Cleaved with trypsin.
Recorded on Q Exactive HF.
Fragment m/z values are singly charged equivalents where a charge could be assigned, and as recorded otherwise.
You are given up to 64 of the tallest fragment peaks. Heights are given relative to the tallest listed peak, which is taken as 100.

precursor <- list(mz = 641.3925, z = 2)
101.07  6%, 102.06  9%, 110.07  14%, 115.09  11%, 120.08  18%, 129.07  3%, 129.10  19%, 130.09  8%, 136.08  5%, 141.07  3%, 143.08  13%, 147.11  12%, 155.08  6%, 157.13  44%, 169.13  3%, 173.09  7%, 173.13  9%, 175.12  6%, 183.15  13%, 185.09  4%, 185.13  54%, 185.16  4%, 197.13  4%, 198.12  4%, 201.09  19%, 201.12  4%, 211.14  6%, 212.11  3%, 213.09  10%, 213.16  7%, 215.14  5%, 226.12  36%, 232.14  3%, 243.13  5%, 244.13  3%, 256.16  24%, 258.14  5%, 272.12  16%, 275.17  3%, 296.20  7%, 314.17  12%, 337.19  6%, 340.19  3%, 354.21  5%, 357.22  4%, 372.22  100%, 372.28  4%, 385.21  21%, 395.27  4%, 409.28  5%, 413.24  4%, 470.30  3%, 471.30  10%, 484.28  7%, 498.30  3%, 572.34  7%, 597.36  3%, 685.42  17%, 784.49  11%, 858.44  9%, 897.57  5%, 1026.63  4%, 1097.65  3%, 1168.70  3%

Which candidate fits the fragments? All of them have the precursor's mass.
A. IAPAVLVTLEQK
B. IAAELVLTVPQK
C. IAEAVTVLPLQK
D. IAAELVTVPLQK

Answer: B (IAAELVLTVPQK).

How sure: almost certain
Fragment annotation: [(147.11, "y1"), (275.17, "y2"), (372.22, "y3"), (471.30, "y4"), (572.34, "y5"), (685.42, "y6"), (784.49, "y7"), (897.57, "y8"), (1026.63, "y9"), (1097.65, "y10"), (1168.70, "y11"), (185.13, "b2"), (256.16, "b3"), (385.21, "b4"), (498.30, "b5"), (597.36, "b6"), (129.10, "y1-H2O"), (130.09, "y1-NH3"), (258.14, "y2-NH3"), (354.21, "y3-H2O"), (157.13, "a2"), (357.22, "a4"), (470.30, "a5"), (115.09, "internal AA-CO"), (143.08, "internal AA"), (169.13, "internal VP-CO"), (173.09, "internal AE-CO"), (173.13, "internal TV-CO"), (185.16, "internal LV-CO"), (197.13, "internal VP"), (198.12, "internal PQ-CO"), (201.09, "internal AE"), (201.12, "internal TV"), (213.16, "internal LV"), (215.14, "internal LT"), (226.12, "internal PQ"), (243.13, "internal EL"), (272.12, "internal AAE"), (314.17, "internal AEL"), (413.24, "internal AELV"), (101.07, "immonium Q"), (102.06, "immonium E")]